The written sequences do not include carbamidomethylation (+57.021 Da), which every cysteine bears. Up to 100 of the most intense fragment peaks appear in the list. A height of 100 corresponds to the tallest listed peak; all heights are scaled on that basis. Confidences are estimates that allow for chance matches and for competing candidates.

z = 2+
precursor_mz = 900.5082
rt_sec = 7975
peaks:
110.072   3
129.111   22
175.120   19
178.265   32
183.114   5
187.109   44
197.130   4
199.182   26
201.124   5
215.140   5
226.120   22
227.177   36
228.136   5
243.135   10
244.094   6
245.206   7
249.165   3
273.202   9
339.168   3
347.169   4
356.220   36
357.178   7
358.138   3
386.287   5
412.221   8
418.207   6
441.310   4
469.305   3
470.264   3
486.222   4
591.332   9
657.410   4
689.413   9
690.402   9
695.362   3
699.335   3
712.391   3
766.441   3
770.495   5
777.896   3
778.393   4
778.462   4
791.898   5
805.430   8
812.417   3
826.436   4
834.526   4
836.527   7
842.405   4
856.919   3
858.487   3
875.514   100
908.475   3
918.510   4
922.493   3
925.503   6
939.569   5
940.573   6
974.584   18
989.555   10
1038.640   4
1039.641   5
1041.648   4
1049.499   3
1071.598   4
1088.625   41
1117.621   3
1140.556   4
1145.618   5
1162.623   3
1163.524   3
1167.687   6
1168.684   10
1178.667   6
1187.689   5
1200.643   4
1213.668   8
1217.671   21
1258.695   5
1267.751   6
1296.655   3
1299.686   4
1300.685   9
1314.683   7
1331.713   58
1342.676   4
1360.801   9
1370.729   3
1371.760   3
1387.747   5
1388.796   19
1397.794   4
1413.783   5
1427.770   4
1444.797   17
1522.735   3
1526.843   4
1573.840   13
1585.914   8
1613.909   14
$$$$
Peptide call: ILEINENVPRPLPQPA
Confidence: firm
Mods: none
Theoretical neutral mass: 1798.9941 Da
Mass error: +4.3 ppm
Cleavages seen: 11 of 15
From protein: Hypothetical conserved membrane protein (RHE_CH02935, Q2K634)
Location: 196-211
Termini: one end was not made by the enzyme
Order not fixed by the main ion series: P11-L12, P13-Q14, P15-A16
Assigned peaks: y2 (187.109) | internal-VP (197.130) | a2 (199.182) | internal-LE-CO (215.140) | internal-PQ (226.120) | b2 (227.177) | internal-IN (228.136) | internal-LE (243.135) | internal-NE (244.094) | internal-EIN-H2O (339.168) | b3 (356.220) | internal-EIN (357.178) | internal-NEN (358.138) | y4 (412.221) | a4 (441.310) | b4 (469.305) | internal-LEIN (470.264) | internal-EINE (486.222) | internal-PRPLPQ (689.413) | b6-NH3 (695.362) | b6 (712.391) | y7 (778.462) | b7 (826.436) | y8-NH3 (858.487) | y8 (875.514) | b8-NH3 (908.475) | b8 (925.503) | y9 (974.584) | y10-NH3 (1071.598) | y10 (1088.625) | b10 (1178.667) | y11-NH3 (1200.643) | y11 (1217.671) | b11-NH3 (1258.695) | y12-NH3 (1314.683) | y12 (1331.713) | a12 (1360.801) | b12-NH3 (1371.760) | b12 (1388.796) | y13-NH3 (1427.770) | y13 (1444.797) | y14 (1573.840) | a14 (1585.914) | b14 (1613.909)

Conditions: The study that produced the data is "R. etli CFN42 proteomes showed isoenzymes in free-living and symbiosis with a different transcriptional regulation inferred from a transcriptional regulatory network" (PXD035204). The sample material stems from Rhizobium etli CFN 42. The sample: strain: CFN42; material: bacteroids from root nodules; setting: symbiosis with Phaseolus vulgaris; time: 18 days post-inoculation. Proteins were subjected to digestion with trypsin. For these measurements the instrument was LTQ and fragmentation was done by HCD.